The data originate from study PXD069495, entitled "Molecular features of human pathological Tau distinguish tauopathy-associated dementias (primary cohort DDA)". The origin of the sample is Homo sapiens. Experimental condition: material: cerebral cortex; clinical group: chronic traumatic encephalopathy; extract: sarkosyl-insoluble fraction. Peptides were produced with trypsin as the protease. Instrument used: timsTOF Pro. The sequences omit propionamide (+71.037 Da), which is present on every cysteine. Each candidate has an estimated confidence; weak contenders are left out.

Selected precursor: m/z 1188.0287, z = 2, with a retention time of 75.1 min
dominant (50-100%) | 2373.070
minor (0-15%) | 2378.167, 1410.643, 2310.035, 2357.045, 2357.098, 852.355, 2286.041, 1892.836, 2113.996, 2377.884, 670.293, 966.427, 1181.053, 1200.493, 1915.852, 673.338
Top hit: LM[Oxidation]SSNSTDLPLNIECFM[Oxidation]NDK, 60%; else anything else, 40%
Neutral mass: 2374.043 Da
Matched peaks:
670.293 → y5
852.355 → b8
1200.493 → y9
1410.643 → y11